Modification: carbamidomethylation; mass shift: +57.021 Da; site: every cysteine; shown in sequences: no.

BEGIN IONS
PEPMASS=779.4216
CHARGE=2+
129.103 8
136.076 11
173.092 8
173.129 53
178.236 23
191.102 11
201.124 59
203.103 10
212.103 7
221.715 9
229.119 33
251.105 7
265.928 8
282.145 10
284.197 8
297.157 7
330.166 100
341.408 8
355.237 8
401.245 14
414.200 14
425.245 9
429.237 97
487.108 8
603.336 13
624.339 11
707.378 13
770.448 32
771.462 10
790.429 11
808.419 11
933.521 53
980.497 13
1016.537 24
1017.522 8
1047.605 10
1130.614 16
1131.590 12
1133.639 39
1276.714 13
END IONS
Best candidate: TVEVIPTTNPLTTTA
Confidence: fairly high
Runners-up: none found
Mods: none; Chemical formula: C68H116N16O25; Error: -0.7 ppm; Bonds covered: 6 of 14; From protein: Uncharacterized protein LOC113505176 (LOC113505176, A0A7E5WTE2); Neutral mass: 1556.829 Da
Annotated peaks: 173.09 -> y2-H2O; 173.13 -> a2; 191.10 -> y2; 201.12 -> b2; 203.10 -> int. TT; 212.10 -> int. NP; 229.12 -> int. VE; 330.17 -> b3; 414.20 -> int. PTTN; 429.24 -> b4; 603.34 -> y6; 624.34 -> int. PTTNPL; 1016.54 -> y10

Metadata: The study covers Spodoptera frugiperda and Trichoplusia ni. The sample: strain: High Five; material: cells; extract: tryptic peptides, high pH reversed-phase prefractionated; method: MaxQuant Andromeda peak list, HCD FTMS. Digestion protease: trypsin. Fragment m/z values are singly charged equivalents where a charge could be assigned, and as recorded otherwise.